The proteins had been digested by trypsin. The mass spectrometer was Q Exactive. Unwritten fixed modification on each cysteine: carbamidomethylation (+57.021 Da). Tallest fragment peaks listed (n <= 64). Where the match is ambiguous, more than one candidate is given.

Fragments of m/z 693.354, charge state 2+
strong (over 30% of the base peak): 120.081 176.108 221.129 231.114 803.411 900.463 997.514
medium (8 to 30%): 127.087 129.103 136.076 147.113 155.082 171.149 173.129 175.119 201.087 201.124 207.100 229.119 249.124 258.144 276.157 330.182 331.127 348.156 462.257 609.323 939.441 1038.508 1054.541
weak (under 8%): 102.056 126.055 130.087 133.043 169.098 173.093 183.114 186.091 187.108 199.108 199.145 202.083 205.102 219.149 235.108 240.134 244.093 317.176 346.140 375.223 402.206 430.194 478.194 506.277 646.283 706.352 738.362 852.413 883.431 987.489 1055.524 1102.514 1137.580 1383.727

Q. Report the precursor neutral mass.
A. That works out to 1384.693 Da: (m/z − 1.00728) × 2.

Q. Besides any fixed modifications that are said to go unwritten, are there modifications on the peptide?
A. No modifications to list.

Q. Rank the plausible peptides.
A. FTVVSNEFSVEK
Est. probability: 99%

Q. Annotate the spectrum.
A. 102.056 is imm(E), 120.081 is imm(F), 129.103 is y1-H2O, 130.087 is y1-NH3, 147.113 is y1, 169.098 is int. VS-H2O, 171.149 is int. VV-CO, 173.129 is int. TV-CO, 183.114 is int. TV-H2O, 187.108 is int. VS, 199.145 is int. VV, 201.124 is int. TV, 202.083 is int. SN, 221.129 is a2, 229.119 is int. VE, 231.114 is b2-H2O, 235.108 is int. FS, 244.093 is int. NE, 249.124 is b2, 258.144 is y2-H2O, 276.157 is y2, 330.182 is b3-H2O, 331.127 is int. SNE, 375.223 is y3, 430.194 is int. VSNE, 462.257 is y4, 478.194 is int. SNEF, 609.323 is y5, 738.362 is y6, 852.413 is y7, 939.441 is y8, 1038.508 is y9, 1137.580 is y10